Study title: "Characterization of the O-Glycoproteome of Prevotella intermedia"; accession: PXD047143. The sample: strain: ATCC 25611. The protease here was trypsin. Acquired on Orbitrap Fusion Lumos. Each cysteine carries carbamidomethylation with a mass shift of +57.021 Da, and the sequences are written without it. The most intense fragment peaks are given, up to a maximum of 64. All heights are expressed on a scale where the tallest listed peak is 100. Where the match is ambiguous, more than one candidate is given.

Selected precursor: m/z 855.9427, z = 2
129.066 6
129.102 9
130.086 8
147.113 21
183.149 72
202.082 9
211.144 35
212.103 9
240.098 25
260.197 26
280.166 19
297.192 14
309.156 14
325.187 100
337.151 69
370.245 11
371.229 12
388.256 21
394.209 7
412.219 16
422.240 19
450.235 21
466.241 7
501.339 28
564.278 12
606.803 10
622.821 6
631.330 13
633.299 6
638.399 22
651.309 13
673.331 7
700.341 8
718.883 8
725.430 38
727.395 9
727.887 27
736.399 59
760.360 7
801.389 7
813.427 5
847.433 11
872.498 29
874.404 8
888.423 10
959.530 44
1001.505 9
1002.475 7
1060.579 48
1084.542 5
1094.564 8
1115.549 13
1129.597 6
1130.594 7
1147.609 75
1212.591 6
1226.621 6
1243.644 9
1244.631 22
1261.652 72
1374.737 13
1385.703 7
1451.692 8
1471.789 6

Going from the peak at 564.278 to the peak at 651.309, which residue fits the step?
A difference of 87.031 is observed; it matches serine (S), residue mass 87.032.

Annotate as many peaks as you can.
y1-18 (129.102), y1-17 (130.086), y1 (147.113), int. PL-28 (183.149), int. NS (202.082), int. PL (211.144), a2 (212.103), b2 (240.098), y2 (260.197), a3 (309.156), int. PLN (325.187), b3 (337.151), y3-18 (370.245), y3-17 (371.229), y3 (388.256), int. PLNS (412.219), a4 (422.240), b4 (450.235), int. SHLQ (466.241), y4 (501.339), b5 (564.278), y11-17(2+) (622.821), y11(2+) (631.330), b6-18 (633.299), y5 (638.399), b6 (651.309), y6 (725.430), y13-18(2+) (727.395), y13-17(2+) (727.887), y13(2+) (736.399), parent-17(2+) (847.433), y7 (872.498), y8 (959.530), y9 (1060.579), y10-18 (1129.597), y10-18 isotope (1130.594), y10 (1147.609), y11-18 (1243.644), y11-17 (1244.631), y11 (1261.652), y12 (1374.737), b13 (1451.692), y13 (1471.789)

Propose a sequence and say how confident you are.
1) (-17.03)-QQPLNSTSFSHLQLK, 99%

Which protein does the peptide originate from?
TonB-dependent receptor (CLI71_08010, A0A2A6EEY0), residues 54 to 68; number of other genes with the same peptide: 13.

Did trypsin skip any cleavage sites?
Missed cleavages: none.

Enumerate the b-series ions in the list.
b2, b3, b4, b5, b6 and b13.